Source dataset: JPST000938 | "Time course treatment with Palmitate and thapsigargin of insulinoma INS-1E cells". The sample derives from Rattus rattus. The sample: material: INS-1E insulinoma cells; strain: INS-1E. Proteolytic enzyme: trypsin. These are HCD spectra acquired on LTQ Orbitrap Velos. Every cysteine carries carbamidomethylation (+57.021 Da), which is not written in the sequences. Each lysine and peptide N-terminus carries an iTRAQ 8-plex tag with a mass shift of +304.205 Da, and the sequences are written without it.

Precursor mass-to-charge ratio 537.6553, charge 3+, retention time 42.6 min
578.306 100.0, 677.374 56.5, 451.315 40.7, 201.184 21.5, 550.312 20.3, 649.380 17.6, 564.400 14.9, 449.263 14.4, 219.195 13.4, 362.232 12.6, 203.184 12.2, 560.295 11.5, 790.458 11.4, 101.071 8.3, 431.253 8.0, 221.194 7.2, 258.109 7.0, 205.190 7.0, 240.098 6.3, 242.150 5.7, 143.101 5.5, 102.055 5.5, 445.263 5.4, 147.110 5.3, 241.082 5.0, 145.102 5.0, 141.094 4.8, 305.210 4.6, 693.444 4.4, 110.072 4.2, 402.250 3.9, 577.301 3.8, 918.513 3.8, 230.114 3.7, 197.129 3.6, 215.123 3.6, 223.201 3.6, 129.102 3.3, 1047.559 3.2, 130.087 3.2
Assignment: GSEVIQEIK (confidence 0.99)
Theoretical neutral mass: 1609.9500 Da; Precursor mass error: -3.7 ppm; Share of listed intensity explained: 76%; Bonds covered: 8 of 8; From protein: Ro60, Y RNA binding protein (Ro60, A0ABK0LK12); Protein positions: 91-99; Order taken from the database: none
Ion assignments:
578.306 100.0 (b3), 677.374 56.5 (b4), 451.315 40.7 (y1), 201.184 21.5 (?), 550.312 20.3 (a3), 649.380 17.6 (a4), 564.400 14.9 (y2), 449.263 14.4 (b2), 219.195 13.4 (?), 362.232 12.6 (b1), 203.184 12.2 (?), 560.295 11.5 (b3-H2O), 790.458 11.4 (b5), 101.071 8.3 (immonium Q), 431.253 8.0 (b2-H2O), 221.194 7.2 (?), 258.109 7.0 (internal-QE), 205.190 7.0 (?), 240.098 6.3 (internal-QE-H2O), 242.150 5.7 (internal-IQ), 143.101 5.5 (?), 102.055 5.5 (immonium E), 445.263 5.4 (?), 147.110 5.3 (?), 241.082 5.0 (?), 145.102 5.0 (?), 141.094 4.8 (?), 305.210 4.6 (whole tag), 693.444 4.4 (y3), 110.072 4.2 (?), 402.250 3.9 (y4-H2O^2+), 577.301 3.8 (?), 918.513 3.8 (b6), 230.114 3.7 (internal-QE-CO), 197.129 3.6 (?), 215.123 3.6 (?), 223.201 3.6 (?), 129.102 3.3 (?), 1047.559 3.2 (b7), 130.087 3.2 (?)